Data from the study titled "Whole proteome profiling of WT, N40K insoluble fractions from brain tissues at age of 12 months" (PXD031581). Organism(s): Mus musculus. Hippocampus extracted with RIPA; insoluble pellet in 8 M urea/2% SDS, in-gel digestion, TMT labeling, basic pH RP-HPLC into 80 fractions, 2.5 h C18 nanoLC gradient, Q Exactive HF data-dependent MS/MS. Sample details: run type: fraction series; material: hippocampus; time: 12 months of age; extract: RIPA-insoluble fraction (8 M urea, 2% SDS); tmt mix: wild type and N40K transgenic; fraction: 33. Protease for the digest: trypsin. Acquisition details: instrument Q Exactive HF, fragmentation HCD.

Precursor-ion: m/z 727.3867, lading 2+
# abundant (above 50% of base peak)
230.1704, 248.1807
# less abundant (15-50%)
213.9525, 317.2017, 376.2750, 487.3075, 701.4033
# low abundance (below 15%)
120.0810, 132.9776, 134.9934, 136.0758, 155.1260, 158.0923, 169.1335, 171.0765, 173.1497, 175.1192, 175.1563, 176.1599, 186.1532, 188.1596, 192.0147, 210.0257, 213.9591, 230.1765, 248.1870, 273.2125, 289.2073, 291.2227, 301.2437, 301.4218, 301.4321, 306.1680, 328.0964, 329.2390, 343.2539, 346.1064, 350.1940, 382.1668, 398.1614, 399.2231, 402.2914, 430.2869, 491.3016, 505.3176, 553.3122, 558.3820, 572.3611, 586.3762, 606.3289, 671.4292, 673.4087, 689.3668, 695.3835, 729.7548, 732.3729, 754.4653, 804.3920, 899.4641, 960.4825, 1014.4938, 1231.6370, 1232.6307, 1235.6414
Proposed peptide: [TMT6plex]-SLGVDM[Oxidation]DDK[TMT6plex]
Match probability: 0.99
Molecular formula: C55[13C]8H106N12[15N]2O22S
Theoretical neutral mass: 1452.7536 Da
Intensity explained: 46%
Bond coverage: 8 of 8
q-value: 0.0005
Protein: GTP-binding protein 4 (Gtpbp4, Q99ME9)
Measured neutral mass: 1452.759 Da
Interpreted peaks:
376.2750,y1
491.3016,y2
606.3289,y3
317.2017,b1
430.2869,b2
487.3075,b3
586.3762,b4
701.4033,b5
689.3668,y4-CH4SO
804.3920,y5-CH4SO
960.4825,y7-CH4SO
899.4641,b7-CH4SO
1014.4938,b8-CH4SO
289.2073,a1
402.2914,a2
558.3820,a4
673.4087,a5
695.3835,prec-CH4SO++
230.1704,whole tag